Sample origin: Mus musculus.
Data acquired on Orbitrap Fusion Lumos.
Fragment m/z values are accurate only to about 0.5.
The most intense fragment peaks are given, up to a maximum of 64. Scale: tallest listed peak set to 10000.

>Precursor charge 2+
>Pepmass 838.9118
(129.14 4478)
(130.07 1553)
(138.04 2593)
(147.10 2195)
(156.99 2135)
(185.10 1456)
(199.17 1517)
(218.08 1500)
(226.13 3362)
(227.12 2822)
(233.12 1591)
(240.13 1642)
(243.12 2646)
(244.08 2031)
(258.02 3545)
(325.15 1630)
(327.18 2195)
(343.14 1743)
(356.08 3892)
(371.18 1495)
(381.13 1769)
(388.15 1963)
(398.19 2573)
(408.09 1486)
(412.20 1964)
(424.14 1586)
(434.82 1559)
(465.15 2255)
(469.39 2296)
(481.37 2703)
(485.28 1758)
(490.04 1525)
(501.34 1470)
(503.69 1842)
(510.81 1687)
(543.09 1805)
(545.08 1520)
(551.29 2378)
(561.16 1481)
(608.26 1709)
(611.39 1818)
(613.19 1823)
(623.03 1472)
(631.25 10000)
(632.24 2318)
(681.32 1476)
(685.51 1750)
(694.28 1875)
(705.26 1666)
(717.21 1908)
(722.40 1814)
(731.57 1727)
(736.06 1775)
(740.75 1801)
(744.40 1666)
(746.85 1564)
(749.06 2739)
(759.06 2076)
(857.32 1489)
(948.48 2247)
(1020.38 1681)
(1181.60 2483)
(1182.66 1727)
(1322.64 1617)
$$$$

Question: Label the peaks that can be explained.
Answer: 129.14 y1-H2O | 147.10 y1 | 240.13 b2-H2O | 258.02 b2 | 327.18 b3-H3PO4 | 388.15 y3-NH3 | 398.19 b4-H3PO4 | 408.09 b3-NH3 | 613.19 y5-H2O | 631.25 y5 | 632.24 y5 iso1 | 722.40 b7-H3PO4 | 744.40 y6 | 857.32 y7 | 948.48 b9-H3PO4 | 1181.60 y10 | 1182.66 y10 iso1

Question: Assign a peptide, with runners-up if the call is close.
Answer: KES(+79.97)APQVLLPEEEK
Confidence: very high, 99%